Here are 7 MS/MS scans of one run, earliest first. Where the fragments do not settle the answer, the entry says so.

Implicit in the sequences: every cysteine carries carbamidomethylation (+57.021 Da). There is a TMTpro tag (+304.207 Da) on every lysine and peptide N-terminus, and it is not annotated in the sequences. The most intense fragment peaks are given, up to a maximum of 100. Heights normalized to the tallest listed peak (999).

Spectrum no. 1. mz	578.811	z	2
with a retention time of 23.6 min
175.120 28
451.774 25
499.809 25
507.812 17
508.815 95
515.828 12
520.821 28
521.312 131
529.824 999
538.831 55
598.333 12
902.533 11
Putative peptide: RGPS[Phospho]VTR, probability 65%; alternatively RGPSVT[Phospho]R, probability 25%
What each peak is for the leading candidate:
ion	m/z
p-H3PO4 2+	529.824
y1	175.120
y6-H3PO4	598.333

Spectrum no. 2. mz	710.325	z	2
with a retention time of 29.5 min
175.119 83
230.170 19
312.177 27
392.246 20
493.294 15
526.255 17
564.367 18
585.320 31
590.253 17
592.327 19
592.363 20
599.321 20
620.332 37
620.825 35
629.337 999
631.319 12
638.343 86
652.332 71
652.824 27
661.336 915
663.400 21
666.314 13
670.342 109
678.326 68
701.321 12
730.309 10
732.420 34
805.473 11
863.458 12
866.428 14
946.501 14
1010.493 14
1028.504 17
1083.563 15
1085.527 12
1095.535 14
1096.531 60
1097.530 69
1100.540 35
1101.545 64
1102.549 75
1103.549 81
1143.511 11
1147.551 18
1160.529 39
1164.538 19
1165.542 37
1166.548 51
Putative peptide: STVAS[Phospho]MM[Oxidation]HR, probability 90%; alternatively STVAS[Phospho]M[Oxidation]MHR, probability 5%
Formula: C48[13C]7H96N15[15N]2O20PS2
What each peak is for the leading candidate:
ion	m/z
p-H3PO4 2+	661.336
y1	175.119
p-CH4SO 2+	678.326
b5-H3PO4	732.420
y2	312.177
b4	663.400
b3	592.363
b1	392.246
a3	564.367
b8-H3PO4	1147.551
y4-CH4SO	526.255
y4	590.253
b2	493.294
b7-H3PO4	1010.493
b6-H3PO4	863.458
p-H2O 2+	701.321
y6-H3PO4	730.309

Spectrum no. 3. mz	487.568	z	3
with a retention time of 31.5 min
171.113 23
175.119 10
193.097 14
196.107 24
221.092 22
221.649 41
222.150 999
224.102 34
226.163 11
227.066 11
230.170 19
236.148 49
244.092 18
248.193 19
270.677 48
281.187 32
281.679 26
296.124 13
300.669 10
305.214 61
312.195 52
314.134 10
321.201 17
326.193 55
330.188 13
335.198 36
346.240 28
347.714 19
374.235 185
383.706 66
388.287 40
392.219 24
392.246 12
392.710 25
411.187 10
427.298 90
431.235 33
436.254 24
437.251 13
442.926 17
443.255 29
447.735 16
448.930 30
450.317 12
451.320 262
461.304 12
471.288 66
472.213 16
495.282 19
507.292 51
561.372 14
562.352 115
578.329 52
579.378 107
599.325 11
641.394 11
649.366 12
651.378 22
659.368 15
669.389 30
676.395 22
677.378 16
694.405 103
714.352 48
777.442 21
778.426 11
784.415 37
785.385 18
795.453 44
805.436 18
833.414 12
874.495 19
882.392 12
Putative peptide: MAAADS[Phospho]VQQR, probability 90%
Formula: C50[13C]7H99N16[15N]2O22PS
What each peak is:
ion	m/z
tag ion	305.214
b3	578.329
b2	507.292
y6-H3PO4	714.352
y3	431.235
b1	436.254
y7-H3PO4	785.385
b6-H3PO4	833.414
b4	649.366
y5-H3PO4	599.325
y1	175.119

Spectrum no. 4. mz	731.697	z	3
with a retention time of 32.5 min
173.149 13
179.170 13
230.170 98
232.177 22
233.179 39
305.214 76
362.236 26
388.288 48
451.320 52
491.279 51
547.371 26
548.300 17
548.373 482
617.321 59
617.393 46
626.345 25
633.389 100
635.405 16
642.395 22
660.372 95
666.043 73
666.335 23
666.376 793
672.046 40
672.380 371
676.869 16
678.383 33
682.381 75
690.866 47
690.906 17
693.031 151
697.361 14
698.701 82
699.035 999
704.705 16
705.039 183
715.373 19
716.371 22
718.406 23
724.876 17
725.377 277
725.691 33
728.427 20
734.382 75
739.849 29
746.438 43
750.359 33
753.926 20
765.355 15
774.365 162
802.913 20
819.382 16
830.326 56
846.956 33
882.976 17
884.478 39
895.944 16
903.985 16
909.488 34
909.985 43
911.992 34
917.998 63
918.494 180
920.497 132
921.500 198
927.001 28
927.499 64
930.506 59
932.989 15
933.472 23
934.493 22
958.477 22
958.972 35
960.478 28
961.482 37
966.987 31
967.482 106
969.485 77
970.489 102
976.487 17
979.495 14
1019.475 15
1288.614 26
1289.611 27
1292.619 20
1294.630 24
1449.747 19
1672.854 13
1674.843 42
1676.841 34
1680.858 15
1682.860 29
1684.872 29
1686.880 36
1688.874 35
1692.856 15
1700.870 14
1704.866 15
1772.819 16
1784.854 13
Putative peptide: GEGS[Phospho]DSKES[Phospho]PK, probability 99%
Formula: C68[13C]21H150N16[15N]6O36P2
What each peak is:
ion	m/z
p-H3PO4 3+	699.035
y2	548.373
b9-H3PO4 2+	774.365
y6-H3PO4 2+	633.389
tag ion	305.214
y6 2+	682.381
b4-H3PO4	617.321
b5	830.326
y1	451.320
b2	491.279
b8-H3PO4 2+	690.866
y3-H3PO4	617.393
y4-H3PO4	746.438
p-H2O 3+	725.691
b8 2+	739.849
b1	362.236
b7-H3PO4 2+	626.345
b7-H2O 2+	666.335
y9-H3PO4 2+	802.913
y3	715.373
b3	548.300
y7-H3PO4 2+	690.906
b6-H3PO4	819.382
y3-H2O	697.361

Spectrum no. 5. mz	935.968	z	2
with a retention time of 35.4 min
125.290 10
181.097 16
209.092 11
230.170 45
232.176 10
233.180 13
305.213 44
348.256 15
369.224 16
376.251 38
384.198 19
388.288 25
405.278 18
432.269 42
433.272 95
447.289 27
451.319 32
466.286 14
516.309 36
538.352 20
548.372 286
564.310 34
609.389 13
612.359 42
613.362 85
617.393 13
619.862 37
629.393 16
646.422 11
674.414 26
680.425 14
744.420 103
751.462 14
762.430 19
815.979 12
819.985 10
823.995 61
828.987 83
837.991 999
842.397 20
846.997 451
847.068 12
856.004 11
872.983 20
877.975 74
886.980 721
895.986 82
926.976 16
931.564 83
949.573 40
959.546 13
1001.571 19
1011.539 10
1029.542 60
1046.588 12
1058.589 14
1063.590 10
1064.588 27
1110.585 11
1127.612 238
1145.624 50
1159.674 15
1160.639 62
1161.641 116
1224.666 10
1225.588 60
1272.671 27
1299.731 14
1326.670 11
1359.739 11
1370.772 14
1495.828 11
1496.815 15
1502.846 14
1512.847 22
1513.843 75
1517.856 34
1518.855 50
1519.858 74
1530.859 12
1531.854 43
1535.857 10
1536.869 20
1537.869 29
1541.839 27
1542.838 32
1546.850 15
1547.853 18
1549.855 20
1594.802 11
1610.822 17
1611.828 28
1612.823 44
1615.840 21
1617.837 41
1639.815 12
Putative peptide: AAS[Phospho]LDTRGS[Phospho]PK, probability 99%
Formula: C61[13C]14H131N17[15N]4O29P2
What each peak is:
ion	m/z
p-H3PO4 2+	886.980
y2	548.372
b5-H3PO4	744.420
y6-H3PO4	931.564
y6	1029.542
b9-H3PO4	1225.588
tag ion	305.213
b1	376.251
b3-H3PO4	516.309
y1	451.319
b2	447.289
y4-H3PO4	674.414
b5	842.397
b7-H3PO4	1001.571
b4-H3PO4	629.393
a1	348.256
y8-H3PO4	1159.674
b8-H3PO4	1058.589
y6-H3PO4 2+	466.286
y3-H3PO4	617.393
y7-H3PO4	1046.588
y9-H3PO4	1326.670
y6-H2O	1011.539

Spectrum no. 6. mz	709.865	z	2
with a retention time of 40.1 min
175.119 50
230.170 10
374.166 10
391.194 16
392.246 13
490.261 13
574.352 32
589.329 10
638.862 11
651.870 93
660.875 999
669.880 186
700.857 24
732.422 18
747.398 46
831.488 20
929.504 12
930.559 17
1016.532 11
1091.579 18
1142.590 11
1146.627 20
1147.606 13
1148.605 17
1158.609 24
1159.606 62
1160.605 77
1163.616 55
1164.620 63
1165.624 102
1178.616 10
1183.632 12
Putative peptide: SLS[Phospho]GTVVSER, probability 98%
Formula: C50[13C]7H101N14[15N]2O23P
What each peak is:
ion	m/z
p-H3PO4 2+	660.875
y1	175.119
y7	747.398
b3-H3PO4	574.352
p-H2O 2+	700.857
b6-H3PO4	831.488
b9-H3PO4	1146.627
b5-H3PO4	732.422
b7-H3PO4	930.559
y3	391.194
y4	490.261
b1	392.246
y9-H3PO4	929.504
y5	589.329
y3-NH3	374.166

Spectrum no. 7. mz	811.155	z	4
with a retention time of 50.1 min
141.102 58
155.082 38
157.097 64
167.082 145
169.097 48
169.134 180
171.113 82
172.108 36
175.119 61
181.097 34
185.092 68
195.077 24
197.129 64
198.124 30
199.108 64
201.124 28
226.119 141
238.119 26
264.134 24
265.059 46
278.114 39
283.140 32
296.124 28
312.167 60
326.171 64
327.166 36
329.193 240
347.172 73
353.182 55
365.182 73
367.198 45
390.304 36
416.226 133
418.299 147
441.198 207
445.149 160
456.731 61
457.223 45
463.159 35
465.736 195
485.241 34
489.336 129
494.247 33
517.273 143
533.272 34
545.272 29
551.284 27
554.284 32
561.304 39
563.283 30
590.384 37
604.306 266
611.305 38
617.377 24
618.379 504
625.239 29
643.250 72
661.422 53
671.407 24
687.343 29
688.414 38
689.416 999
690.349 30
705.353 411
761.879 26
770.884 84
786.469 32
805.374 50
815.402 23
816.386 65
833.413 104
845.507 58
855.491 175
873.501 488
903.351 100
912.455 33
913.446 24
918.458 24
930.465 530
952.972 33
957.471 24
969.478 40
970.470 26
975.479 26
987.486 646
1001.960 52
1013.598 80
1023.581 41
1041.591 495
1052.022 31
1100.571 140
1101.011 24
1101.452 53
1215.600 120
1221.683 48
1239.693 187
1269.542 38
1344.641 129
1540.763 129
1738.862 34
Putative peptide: LAEAPSPAPTPS[Phospho]PTPVEDLGPQTSTSPGR, probability 90%; alternatively LAEAPSPAPTPSPT[Phospho]PVEDLGPQTSTSPGR, probability 5%
Formula: C131[13C]7H223N34[15N]2O51P
What each peak is for the leading candidate:
ion	m/z
b4	689.416
y10	987.486
y9	930.465
b3	618.379
b8	1041.591
b6	873.501
y7	705.353
y6	604.306
y3	329.193
internal PVED	441.198
y9 2+	465.736
b10	1239.693
internal PV-CO	169.134
b6-H2O	855.491
b1	418.299
internal PS-H2O	167.082
y5	517.273
internal PQ	226.119
y11	1100.571
y4	416.226
y15	1540.763
b2	489.336
y13	1344.641
y12	1215.600
y8	833.413
y15 2+	770.884
internal LG	171.113
a8	1013.598
internal PS	185.092
y8-NH3	816.386
internal PS-CO	157.097
internal PV	197.129
internal PT	199.108
internal PVE	326.171
y9-H2O 2+	456.731
y1	175.119
y3-NH3	312.167
internal AP-CO	141.102
a6	845.507
y7 2+	353.182
a4	661.422
y19 2+	1001.960
internal AP	169.097
b10-H2O	1221.683
internal PS[Phospho]	265.059
internal PAPT	367.198
y9-NH3 2+	457.223
b8-H2O	1023.581
y10-H2O	969.478
internal GP	155.082
internal PVEDLG	611.305
a3	590.384
a1	390.304
internal PQT	327.166
internal PTPS[Phospho]	463.159
internal PT-H2O	181.097
y10-H2O 2+	485.241
y17	1738.862
y10 2+	494.247
y9-H2O	912.455
y19-H3PO4 2+	952.972
internal GPQ	283.140
internal PVEDL	554.284
b5	786.469
y21-H3PO4 2+	1052.022
internal PQ-CO	198.124
y7-H2O	687.343
internal PSPAPT	551.284
y15-H2O 2+	761.879
y21 2+	1101.011
b4-H2O	671.407
y9-NH3	913.446
y8-H2O	815.402

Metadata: Derived from Homo sapiens. Experimental condition: run type: fraction series; extract: Fe-NTA phosphopeptide enrichment; fraction: 23. Proteins were cut into peptides with trypsin. Measured on Orbitrap Ascend (HCD).